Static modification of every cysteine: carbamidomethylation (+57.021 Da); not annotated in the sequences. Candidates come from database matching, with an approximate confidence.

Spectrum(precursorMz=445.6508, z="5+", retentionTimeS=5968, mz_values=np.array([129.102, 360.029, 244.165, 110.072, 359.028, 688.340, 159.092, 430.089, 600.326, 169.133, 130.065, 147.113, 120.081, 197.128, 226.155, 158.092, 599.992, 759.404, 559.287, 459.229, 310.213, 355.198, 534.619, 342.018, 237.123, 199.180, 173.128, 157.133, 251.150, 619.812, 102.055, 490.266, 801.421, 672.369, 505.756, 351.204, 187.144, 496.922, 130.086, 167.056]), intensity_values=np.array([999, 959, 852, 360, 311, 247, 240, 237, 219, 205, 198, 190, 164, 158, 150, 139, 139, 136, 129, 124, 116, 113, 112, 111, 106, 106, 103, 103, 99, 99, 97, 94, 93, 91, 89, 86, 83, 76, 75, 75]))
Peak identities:
147.113: y1 +K
244.165: y2 +P
559.287: y4 +WE
672.369: y5 +L
759.404: y6 +S
505.756: y8++ +NH
619.812: y10++ +LD
688.340: y11++ +H
459.229: y11+++
496.922: y12+++ +I
801.421: y13++ +L
534.619: y13+++
599.992: y15+++ +PV
129.102: y1-H2O
130.086: y1-NH3
226.155: y2-H2O
355.198: y3-H2O
158.092: a2
169.133: internal PV-CO
197.128: internal PV
251.150: internal IH
310.213: internal PVL
102.055: Imm-E
110.072: Imm-H
159.092: Imm-W
600.326: y15+++ iso1
Assignment: NAIKPVLIHLDNHSLWEPK
Match probability: 0.99
Intensity explained: 66%; Bond coverage: 11 of 18; Source protein: Protein EFR3 homolog B (Efr3b, Q6ZQ18); Protein's organism: Mus musculus; Measured neutral mass: 2223.218 Da; Residues the ladder does not order: N1-K4, P5-V6, L10-D11, N12-H13, W16-E17

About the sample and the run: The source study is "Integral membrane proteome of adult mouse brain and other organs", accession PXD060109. The sample under study is from Mus musculus. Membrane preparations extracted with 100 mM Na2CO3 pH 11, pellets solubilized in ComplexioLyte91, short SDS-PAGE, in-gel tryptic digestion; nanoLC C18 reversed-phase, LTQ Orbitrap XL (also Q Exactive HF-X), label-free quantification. Experimental condition: genotype: wild type; material: forebrain; extract: integral membrane fraction (carbonate-extracted); time: adult. The enzyme used for digestion was trypsin.